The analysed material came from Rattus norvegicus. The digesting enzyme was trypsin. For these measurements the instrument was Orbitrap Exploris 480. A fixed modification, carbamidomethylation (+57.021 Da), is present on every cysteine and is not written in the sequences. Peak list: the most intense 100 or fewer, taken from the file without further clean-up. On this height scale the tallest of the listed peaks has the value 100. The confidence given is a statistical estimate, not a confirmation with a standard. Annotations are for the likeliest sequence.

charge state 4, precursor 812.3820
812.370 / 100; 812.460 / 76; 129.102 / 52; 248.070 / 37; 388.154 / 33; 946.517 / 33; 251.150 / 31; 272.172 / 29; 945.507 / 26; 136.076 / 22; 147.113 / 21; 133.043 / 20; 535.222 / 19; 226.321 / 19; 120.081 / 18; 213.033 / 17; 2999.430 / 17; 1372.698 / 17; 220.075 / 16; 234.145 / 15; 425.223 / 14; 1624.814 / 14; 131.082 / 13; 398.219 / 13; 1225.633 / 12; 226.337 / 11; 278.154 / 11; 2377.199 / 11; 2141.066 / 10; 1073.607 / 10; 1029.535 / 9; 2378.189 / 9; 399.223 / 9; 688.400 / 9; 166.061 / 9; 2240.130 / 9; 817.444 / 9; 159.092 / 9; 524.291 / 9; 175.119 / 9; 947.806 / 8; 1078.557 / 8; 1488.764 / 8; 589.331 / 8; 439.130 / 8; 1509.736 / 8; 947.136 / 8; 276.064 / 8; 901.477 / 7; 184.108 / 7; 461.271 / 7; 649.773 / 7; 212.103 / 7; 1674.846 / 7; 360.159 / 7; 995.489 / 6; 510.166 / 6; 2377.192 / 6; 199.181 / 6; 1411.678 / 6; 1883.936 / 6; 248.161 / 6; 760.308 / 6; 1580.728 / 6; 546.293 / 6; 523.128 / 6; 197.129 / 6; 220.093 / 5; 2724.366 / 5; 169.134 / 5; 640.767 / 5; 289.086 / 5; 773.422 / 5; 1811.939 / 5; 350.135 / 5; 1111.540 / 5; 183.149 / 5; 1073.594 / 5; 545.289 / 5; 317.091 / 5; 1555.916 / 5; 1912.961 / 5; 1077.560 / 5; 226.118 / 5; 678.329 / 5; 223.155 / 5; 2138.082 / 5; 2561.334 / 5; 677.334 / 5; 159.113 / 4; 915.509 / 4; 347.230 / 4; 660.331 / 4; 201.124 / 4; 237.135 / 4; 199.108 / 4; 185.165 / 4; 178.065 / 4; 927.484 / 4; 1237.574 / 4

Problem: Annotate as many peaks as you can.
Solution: y1 +K 147.11, y2 +S 234.15, y3 +L 347.23, y4 +N 461.27, y5 +Q 589.33, y6 +V 688.40, y7 +E 817.44, y8 +Q 945.51, y9 +K 1073.59, y13 1488.76, y14 +W 1674.85, y16 +TH 1912.96, y18 +DI 2141.07, y19 +V 2240.13, y20 +H 2377.19, y22 +AL 2561.33, y23 +Y 2724.37, y24+++ +D 947.14, y25 +C 2999.43, b2 +SC 248.07, b4 +CD 523.13, y1-H2O 129.10, y8-H2O 927.48, a2 220.08, internal DYA 350.14, internal CDY 439.13, internal CDYA 510.17, imm. C(cam) 133.04, imm. Y 136.08, imm. W 159.09, y20 13C 2378.19

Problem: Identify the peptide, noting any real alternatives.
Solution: SCCDYALHVDITHWNDSVKQEVQNLSK
Probability correct: 99%
Lower-ranked matches: n/a

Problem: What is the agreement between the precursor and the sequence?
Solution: Calculation gives m/z 812.3790, hence an error of +3.7 ppm.

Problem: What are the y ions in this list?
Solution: y1, y2, y3, y4, y5, y6, y7, y8, y9, y13, y14, y16, y18, y19, y20, y22, y23, y24 and y25.